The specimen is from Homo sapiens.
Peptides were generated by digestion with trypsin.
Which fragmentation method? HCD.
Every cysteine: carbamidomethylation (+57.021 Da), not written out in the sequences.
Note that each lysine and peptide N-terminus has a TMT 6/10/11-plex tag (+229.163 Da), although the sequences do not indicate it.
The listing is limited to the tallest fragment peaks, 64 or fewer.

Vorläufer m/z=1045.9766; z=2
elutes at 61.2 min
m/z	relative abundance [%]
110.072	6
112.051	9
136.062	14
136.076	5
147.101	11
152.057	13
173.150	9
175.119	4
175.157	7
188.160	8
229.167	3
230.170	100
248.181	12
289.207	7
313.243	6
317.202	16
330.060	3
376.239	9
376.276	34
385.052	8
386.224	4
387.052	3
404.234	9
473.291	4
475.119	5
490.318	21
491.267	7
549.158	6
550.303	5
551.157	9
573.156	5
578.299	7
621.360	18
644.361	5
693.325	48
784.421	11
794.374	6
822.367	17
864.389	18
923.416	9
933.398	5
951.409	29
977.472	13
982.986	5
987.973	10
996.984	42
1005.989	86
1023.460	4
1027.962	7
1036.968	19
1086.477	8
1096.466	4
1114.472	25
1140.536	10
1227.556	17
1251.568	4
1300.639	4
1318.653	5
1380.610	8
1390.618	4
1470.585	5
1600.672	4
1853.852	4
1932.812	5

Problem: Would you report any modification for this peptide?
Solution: Yes, the peptide carries phosphorylation on Y10.

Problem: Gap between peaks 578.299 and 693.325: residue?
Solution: The gap equals 115.026 and corresponds to aspartate (D), which has a residue mass of 115.027.

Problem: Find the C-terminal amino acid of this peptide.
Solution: K, lysine.

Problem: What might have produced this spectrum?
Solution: SSSSDEEYIY[Phospho]MNK [99%]

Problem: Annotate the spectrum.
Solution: 136.076 = Imm-Y; 230.170 = tag ion; 289.207 = a(1); 317.202 = b(1); 376.239 = a(2); 376.276 = y(1); 386.224 = b(2)-H2O; 404.234 = b(2); 473.291 = y(2)-NH3; 490.318 = y(2); 491.267 = b(3); 550.303 = a(4); 578.299 = b(4); 621.360 = y(3); 693.325 = b(5); 794.374 = a(6); 822.367 = b(6); 864.389 = y(4); 923.416 = a(7); 933.398 = b(7)-H2O; 951.409 = b(7); 977.472 = y(5); 996.984 = prec-H3PO4 2+; 1036.968 = prec-H2O 2+; 1086.477 = a(8); 1096.466 = b(8)-H2O; 1114.472 = b(8); 1140.536 = y(6); 1227.556 = b(9); 1251.568 = y(7)-H2O; 1380.610 = y(8)-H2O; 1470.585 = b(10); 1600.672 = y(10)

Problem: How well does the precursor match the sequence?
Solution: Since the calculated m/z is 1045.9733, the error works out to +3.1 ppm.

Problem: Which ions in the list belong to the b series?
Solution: b1, b2, b3, b4, b5, b6, b7, b8, b9 and b10.

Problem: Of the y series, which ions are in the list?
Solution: y1, y2, y3, y4, y5, y6 and y10.

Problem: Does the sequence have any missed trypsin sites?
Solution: Count: 0.